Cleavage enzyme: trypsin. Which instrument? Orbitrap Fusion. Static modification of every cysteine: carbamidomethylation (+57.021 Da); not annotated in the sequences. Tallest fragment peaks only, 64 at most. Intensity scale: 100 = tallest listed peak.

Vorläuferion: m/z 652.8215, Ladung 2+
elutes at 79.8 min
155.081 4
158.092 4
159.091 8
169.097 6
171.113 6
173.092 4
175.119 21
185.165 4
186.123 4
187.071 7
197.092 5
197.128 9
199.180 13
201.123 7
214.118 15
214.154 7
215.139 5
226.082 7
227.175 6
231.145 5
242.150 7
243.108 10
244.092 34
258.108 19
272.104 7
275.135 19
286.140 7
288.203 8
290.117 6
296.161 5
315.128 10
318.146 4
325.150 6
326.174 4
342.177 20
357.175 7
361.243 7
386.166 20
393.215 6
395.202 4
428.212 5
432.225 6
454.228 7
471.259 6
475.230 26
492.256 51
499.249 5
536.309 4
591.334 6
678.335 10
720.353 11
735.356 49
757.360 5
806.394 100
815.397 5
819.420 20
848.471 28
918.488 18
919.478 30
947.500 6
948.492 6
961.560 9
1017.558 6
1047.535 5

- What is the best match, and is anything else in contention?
  AADQIAGWPGYR
ID confidence: firm

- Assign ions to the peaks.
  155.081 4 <int(PG)>
158.092 4 <y1-17>
159.091 8 <imm. W>
169.097 6 <unknown>
171.113 6 <unknown>
173.092 4 <unknown>
175.119 21 <y1>
185.165 4 <unknown>
186.123 4 <unknown>
187.071 7 <int(AD)>
197.092 5 <unknown>
197.128 9 <unknown>
199.180 13 <unknown>
201.123 7 <unknown>
214.118 15 <unknown>
214.154 7 <int(QI-28)>
215.139 5 <unknown>
226.082 7 <unknown>
227.175 6 <unknown>
231.145 5 <unknown>
242.150 7 <int(QI)>
243.108 10 <unknown>
244.092 34 <int(DQ)>
258.108 19 <b3>
272.104 7 <unknown>
275.135 19 <unknown>
286.140 7 <unknown>
288.203 8 <unknown>
290.117 6 <unknown>
296.161 5 <unknown>
315.128 10 <int(ADQ)>
318.146 4 <int(PGY)>
325.150 6 <unknown>
326.174 4 <unknown>
342.177 20 <unknown>
357.175 7 <int(DQI)>
361.243 7 <unknown>
386.166 20 <b4>
393.215 6 <unknown>
395.202 4 <y3>
428.212 5 <int(ADQI)>
432.225 6 <unknown>
454.228 7 <unknown>
471.259 6 <a5>
475.230 26 <y4-17>
492.256 51 <y4>
499.249 5 <b5>
536.309 4 <unknown>
591.334 6 <unknown>
678.335 10 <y5>
720.353 11 <unknown>
735.356 49 <y6>
757.360 5 <unknown>
806.394 100 <y7>
815.397 5 <unknown>
819.420 20 <unknown>
848.471 28 <unknown>
918.488 18 <unknown>
919.478 30 <y8>
947.500 6 <unknown>
948.492 6 <unknown>
961.560 9 <unknown>
1017.558 6 <unknown>
1047.535 5 <y9>
Further peaks fit a co-eluting peptide: VNQIGSLTETLK, 2+, precursor 651.87. Ions: b2 214.118, b3 342.177, y3 361.243, y5 591.334, y8 848.471, y9 961.560